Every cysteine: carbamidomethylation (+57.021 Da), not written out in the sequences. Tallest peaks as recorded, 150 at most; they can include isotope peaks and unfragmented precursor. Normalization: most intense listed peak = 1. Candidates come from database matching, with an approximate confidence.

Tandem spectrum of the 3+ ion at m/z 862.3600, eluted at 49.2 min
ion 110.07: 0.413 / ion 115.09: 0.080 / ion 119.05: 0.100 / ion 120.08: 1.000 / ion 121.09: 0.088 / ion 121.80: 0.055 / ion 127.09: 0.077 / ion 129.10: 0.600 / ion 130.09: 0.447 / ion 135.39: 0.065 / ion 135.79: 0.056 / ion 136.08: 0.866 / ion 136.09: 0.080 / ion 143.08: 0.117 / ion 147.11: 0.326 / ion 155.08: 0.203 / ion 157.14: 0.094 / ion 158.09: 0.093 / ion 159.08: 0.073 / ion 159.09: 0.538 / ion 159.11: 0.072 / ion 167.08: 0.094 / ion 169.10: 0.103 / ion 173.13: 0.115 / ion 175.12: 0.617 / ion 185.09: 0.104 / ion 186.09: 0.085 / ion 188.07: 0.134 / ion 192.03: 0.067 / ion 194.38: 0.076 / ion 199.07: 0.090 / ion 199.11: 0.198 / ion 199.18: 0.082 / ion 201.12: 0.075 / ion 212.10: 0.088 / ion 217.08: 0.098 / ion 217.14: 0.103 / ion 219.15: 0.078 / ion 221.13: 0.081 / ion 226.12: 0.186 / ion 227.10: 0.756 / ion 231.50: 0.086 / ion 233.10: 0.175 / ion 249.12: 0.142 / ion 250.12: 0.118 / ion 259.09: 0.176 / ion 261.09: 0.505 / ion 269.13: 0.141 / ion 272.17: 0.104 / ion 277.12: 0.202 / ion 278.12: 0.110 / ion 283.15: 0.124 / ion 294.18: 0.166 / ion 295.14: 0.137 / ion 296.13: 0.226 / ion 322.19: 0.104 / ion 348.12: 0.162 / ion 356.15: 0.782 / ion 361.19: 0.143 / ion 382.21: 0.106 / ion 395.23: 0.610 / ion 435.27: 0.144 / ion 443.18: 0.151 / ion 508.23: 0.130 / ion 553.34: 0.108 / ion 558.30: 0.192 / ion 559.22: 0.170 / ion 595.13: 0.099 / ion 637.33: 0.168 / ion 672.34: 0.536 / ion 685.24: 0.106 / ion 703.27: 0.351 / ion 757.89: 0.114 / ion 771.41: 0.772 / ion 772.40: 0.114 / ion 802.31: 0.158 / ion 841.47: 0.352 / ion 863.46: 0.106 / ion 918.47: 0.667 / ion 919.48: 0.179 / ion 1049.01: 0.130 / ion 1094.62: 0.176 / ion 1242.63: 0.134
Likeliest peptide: MESPEEPGASMDENYFVNYTFK
Confidence in the match: 90%
Mods: none | Molecular formula: C114H161N25O40S2 | Bond coverage: 10 of 21 | Protein match: Kelch repeat and BTB domain-containing protein 4 (KBTBD4, Q9NVX7) | Residues: 17-38 | Species: Homo sapiens | Residues the ladder does not order: M1-E2, P4-E6, P7-Y15
Matched peaks: immonium F at 120.08; immonium Y at 136.08; internal-PEE at 356.15; y6 at 771.41; y7 at 918.47; y3 at 395.23; y1-18 at 129.10; y5 at 672.34; b2 at 261.09; y1-17 at 130.09; b6 at 703.27; y1 at 147.11; y4 at 558.30; internal-PGA at 226.12; a2 at 233.10; internal-PGASMD at 559.22; y2 at 294.18; b3 at 348.12; internal-FVN at 361.19; y6 M+1 at 772.40; b6-18 at 685.24; immonium F M+1 at 121.09

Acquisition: In terms of species, the sample is from Homo sapiens. Note that fragmentation was by HCD.